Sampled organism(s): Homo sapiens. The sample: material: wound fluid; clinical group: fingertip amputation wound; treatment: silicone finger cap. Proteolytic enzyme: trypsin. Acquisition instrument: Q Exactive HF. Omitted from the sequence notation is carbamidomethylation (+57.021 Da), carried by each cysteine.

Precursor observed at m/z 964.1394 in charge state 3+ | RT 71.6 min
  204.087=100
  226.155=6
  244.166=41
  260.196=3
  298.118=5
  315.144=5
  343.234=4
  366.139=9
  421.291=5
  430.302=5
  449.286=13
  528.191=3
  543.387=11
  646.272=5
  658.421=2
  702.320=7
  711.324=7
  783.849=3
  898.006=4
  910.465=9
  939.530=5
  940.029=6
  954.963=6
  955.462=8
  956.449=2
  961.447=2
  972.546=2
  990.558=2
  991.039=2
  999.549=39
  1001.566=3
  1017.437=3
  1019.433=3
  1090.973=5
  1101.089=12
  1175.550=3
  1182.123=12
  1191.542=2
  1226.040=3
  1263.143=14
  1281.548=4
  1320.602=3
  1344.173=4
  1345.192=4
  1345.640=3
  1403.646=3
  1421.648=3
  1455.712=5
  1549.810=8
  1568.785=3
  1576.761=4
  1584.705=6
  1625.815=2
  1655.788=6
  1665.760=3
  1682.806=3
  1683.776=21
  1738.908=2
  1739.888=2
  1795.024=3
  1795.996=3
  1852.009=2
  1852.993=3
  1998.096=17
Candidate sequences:
  VVLHPN(+1095.40)YSQVDIGLIK 90%
Calculated monoisotopic mass: 2889.4006 Da
Precursor error: -1.4 ppm
Matched intensity: 51%
Backbone bonds with an ion: 4 of 15
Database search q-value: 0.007
Protein match: Haptoglobin (HP, P00738)
Species: Homo sapiens
Order taken from the database: V1-H4, P5-D11, G13-L14, I15-K16
Ions assigned: {"204.087": "HexNAc oxonium", "260.196": "y2+", "366.139": "HexHexNAc oxonium", "421.291": "a4+", "430.302": "y4+", "449.286": "b4+", "528.191": "Hex2HexNAc oxonium", "543.387": "y5+", "898.006": "Y0++", "999.549": "Y1++", "1101.089": "Y2++", "1182.123": "Y3++", "1263.143": "Y4++", "1344.173": "Y5++", "1795.024": "Y0+", "1998.096": "Y1+"}